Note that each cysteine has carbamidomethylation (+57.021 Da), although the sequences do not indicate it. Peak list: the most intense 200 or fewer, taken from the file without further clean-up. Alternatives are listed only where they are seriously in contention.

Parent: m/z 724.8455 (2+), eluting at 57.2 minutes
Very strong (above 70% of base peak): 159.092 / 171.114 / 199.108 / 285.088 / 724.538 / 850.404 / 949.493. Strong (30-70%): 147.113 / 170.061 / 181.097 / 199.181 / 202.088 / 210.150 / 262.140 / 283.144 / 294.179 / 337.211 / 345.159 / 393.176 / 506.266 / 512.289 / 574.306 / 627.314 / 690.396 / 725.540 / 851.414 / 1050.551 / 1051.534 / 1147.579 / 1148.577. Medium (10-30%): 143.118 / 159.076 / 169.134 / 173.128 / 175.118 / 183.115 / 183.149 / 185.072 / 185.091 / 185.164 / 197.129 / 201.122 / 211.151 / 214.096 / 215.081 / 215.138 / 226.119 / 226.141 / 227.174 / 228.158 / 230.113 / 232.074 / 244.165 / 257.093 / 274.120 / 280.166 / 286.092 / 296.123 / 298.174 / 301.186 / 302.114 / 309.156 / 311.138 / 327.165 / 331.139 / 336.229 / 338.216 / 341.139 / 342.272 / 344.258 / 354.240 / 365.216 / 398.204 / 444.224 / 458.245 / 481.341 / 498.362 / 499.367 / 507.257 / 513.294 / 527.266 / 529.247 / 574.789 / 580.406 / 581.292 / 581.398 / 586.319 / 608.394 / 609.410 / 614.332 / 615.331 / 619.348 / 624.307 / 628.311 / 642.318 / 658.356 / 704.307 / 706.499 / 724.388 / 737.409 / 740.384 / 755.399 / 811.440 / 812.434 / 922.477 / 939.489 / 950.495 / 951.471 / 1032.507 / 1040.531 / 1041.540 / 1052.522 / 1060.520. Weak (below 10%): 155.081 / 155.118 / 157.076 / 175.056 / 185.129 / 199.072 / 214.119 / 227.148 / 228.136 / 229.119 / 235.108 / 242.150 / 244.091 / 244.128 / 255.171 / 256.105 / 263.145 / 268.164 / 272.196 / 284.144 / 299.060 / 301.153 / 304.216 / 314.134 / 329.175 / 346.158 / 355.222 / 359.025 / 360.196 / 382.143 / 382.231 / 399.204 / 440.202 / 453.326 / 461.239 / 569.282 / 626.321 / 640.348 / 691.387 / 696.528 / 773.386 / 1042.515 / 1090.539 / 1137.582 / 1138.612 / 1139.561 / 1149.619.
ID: WDPTVCALLMDK
Chance of being right: 90%
Modified residues: only the fixed ones; Calculated monoisotopic mass: 1447.6840 Da; Bonds covered: 10 of 11; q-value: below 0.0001; Organism: Homo sapiens; Neutral mass: 1447.676 Da; Residues whose order the peaks leave open: W1-D2
Fragment annotation: 147.11 = y1; 262.14 = y2; 393.18 = y3; 506.27 = y4; 619.35 = y5; 690.40 = y6; 850.40 = y7; 949.49 = y8; 1050.55 = y9; 1147.58 = y10; 574.31 = y10^2; 302.11 = b2; 244.13 = y2-H2O; 1032.51 = y9-H2O; 274.12 = a2; 296.12 = internal DPT-H2O; 314.13 = internal DPT; 345.16 = internal CAL; 458.25 = internal CALL; 529.25 = internal PTVCA; 159.09 = immonium W; 263.15 = y2 isotope; 851.41 = y7 isotope; 950.50 = y8 isotope; 1148.58 = y10 isotope

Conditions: Material from Homo sapiens was analysed. Sample conditions: material: spermatozoa; clinical group: healthy normozoospermic fertile. Proteins were cut into peptides with trypsin. The data come from Q Exactive HF.